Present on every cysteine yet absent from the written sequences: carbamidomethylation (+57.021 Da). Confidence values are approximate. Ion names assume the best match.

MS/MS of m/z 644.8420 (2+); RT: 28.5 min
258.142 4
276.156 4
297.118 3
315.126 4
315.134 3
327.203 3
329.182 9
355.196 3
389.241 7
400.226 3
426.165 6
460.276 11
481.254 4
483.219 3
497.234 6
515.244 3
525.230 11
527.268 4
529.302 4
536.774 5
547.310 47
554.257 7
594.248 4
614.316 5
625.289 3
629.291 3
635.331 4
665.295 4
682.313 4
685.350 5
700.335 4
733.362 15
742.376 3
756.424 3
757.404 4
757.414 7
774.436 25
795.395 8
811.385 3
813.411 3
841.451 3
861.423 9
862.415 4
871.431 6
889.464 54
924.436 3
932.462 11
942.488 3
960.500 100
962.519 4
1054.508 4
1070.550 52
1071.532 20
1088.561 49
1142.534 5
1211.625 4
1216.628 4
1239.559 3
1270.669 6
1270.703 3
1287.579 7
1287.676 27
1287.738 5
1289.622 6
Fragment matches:
* 276.156 = y2 +EK
* 389.241 = y3 +I
* 460.276 = y4 +A
* 547.310 = y5 +S
* 774.436 = y7 +QV
* 889.464 = y8 +D
* 960.500 = y9 +A
* 1088.561 = y10 +Q
* 329.182 = b3 +SLQ
* 515.244 = b5 +AD
* 742.376 = b7 +QV
* 258.142 = y2-H2O
* 529.302 = y5-H2O
* 756.424 = y7-H2O
* 757.414 = y7-NH3
* 942.488 = y9-H2O
* 1070.550 = y10-H2O
* 1071.532 = y10-NH3
* 497.234 = b5-H2O
* 625.289 = b6-H2O
Putative IDs:
#1 SLQADQVSAIEK (firm)
Molecular formula: C54H93N15O21; Calculated mass: 1287.6670 Da; Error: +1.9 ppm; Explained intensity: 63%; Backbone bonds with an ion: 8 of 11; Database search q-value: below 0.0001; Protein's organism: Chryseobacterium nematophagum; Observed mass: 1287.669 Da

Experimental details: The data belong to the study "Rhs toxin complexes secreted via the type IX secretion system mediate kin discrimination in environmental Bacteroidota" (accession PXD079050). The sample material stems from Chryseobacterium nematophagum. Experimental condition: material: culture supernatant (secreted proteins); time: overnight culture; extract: TCA precipitation. Peptides were produced with trypsin as the protease. For these measurements the instrument was timsTOF HT.